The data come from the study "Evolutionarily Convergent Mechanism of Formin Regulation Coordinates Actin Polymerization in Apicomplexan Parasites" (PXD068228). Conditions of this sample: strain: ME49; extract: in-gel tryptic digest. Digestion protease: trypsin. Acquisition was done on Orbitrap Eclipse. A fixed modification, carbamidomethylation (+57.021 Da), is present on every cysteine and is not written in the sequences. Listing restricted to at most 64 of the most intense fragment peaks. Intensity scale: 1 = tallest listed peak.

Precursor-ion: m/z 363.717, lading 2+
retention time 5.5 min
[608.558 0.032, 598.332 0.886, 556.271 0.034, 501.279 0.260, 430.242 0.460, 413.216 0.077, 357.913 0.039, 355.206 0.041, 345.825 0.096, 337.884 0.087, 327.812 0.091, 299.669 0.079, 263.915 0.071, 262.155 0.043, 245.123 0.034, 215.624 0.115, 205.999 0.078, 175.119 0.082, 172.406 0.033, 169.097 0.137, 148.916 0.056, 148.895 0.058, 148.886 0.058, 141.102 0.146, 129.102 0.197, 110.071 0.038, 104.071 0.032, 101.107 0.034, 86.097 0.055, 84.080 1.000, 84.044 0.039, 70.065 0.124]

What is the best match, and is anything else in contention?
KPAPASR
Assignment confidence: very high

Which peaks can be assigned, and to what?
175.119 is y1, 262.155 is y2, 430.242 is y4, 215.624 is y4 2+, 501.279 is y5, 598.332 is y6, 299.669 is y6 2+, 245.123 is y2-NH3, 413.216 is y4-NH3, 101.107 is a1, 355.206 is prec-NH3 2+, 141.102 is internal PA-CO, 169.097 is internal PA, 70.065 is imm P, 84.080 is imm K-NH3

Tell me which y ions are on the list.
y1, y2, y4, y5 and y6.

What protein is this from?
Uncharacterized protein (TGME49_315610, A0A125YNL3), residues 44 to 50.

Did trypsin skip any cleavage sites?
Zero.

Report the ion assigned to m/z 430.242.
The peak at m/z 430.242 comes from y4, that is, the last 4 residues (PASR), charge 1+.